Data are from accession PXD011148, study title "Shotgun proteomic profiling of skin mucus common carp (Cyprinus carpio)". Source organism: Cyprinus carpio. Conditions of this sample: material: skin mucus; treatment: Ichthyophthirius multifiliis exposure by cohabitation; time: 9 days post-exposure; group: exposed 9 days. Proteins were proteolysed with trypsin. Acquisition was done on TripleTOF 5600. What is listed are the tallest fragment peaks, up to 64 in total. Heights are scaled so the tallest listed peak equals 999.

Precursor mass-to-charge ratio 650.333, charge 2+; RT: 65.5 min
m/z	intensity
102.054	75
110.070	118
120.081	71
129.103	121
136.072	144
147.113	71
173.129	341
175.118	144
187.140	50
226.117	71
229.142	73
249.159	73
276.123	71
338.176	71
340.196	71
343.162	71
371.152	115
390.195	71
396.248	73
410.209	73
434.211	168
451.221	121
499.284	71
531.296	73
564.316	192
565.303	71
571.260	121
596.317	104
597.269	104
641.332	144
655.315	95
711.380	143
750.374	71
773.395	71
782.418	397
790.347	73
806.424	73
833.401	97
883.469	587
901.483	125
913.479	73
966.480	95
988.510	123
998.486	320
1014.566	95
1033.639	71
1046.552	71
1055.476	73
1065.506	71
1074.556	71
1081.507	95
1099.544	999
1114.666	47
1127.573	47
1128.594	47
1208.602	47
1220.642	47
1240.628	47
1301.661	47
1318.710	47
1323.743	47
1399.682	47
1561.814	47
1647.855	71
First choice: SLTDTAFIFER (confidence 99%)
Modified residues: none
Molecular formula: C59H90N14O19
Bonds covered: 8 of 10
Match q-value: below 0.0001
Ion assignments: 1099.544 y9 | 883.469 y7 | 782.418 y6 | 173.129 a2 | 998.486 y8 | 564.316 y4 | 434.211 y3-NH3 | 175.118 y1 | 641.332 p-H2O++ | 711.380 y5 | 451.221 y3 | 102.054 immonium E | 120.081 immonium F